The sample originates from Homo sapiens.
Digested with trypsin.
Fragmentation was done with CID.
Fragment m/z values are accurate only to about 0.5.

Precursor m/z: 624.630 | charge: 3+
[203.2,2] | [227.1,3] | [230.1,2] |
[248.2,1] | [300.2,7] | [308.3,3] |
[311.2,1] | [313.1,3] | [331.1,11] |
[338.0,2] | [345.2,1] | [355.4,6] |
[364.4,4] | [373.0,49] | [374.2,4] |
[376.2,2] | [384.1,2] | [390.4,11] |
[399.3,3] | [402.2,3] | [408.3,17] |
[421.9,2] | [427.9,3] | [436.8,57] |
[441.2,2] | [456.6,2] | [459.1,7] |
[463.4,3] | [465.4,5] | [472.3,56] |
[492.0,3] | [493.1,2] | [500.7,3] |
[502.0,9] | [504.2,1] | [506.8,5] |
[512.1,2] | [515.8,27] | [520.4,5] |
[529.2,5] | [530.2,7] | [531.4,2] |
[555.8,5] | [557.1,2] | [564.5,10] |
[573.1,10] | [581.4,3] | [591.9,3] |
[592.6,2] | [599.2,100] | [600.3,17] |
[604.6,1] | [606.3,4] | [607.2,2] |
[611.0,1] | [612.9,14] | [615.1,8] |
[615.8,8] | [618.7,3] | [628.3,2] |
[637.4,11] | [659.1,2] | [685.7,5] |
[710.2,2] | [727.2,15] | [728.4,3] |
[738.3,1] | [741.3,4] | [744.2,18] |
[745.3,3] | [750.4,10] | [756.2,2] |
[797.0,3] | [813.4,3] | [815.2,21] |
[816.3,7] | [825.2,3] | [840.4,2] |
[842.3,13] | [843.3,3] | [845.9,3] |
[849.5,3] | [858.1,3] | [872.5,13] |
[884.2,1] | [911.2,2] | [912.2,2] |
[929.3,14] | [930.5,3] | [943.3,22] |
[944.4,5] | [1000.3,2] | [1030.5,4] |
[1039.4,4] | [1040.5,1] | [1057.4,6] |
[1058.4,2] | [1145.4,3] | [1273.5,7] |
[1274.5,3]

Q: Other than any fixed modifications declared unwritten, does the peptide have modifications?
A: Affirmative: a TMT 6/10/11-plex tag on the N-terminus and carbamidomethylation on C1.

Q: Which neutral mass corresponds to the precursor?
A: 1870.868 Da, calculated as (m/z − 1.00728) × 3.

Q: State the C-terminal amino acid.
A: Arginine (R)

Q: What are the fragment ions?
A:
y3: 373.0
y3 isotope: 374.2
b5++: 408.3
b6++: 436.8
a2: 459.1
b7++: 472.3
y9++: 500.7
b8++: 515.8
y10++: 529.2
y11++ or b9-H2O++: 564.5
b9++: 573.1
y5: 599.2
y5 isotope: 600.3
b3: 615.1
b10++: 637.4
b11++: 685.7
y6-NH3: 710.2
y6: 727.2
y6 isotope: 728.4
b4: 744.2
b4 isotope: 745.3
b12++: 750.4
b5: 815.2
b5 isotope: 816.3
y7-NH3: 825.2
y7: 842.3
y7 isotope: 843.3
y8: 929.3
y8 isotope: 930.5
b7: 943.3
b7 isotope: 944.4
y9: 1000.3
y10-H2O: 1039.4
y10-H2O isotope: 1040.5
y10: 1057.4
y10 isotope: 1058.4
b9: 1145.4
b10: 1273.5
b10 isotope: 1274.5

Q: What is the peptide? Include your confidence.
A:
1) [TMT6plex]-C[Carbamidomethyl]PQEAGASDQPEPTR	confident

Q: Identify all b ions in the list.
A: b3, b4, b5, b6, b7, b8, b9, b10, b11 and b12.

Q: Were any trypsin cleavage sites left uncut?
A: No site was missed.

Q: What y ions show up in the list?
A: y3, y5, y6, y7, y8, y9 and y10.

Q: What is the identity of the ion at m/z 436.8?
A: The m/z 436.8 peak is b6++, meaning the first 6 residues (CPQEAG), charge 2+.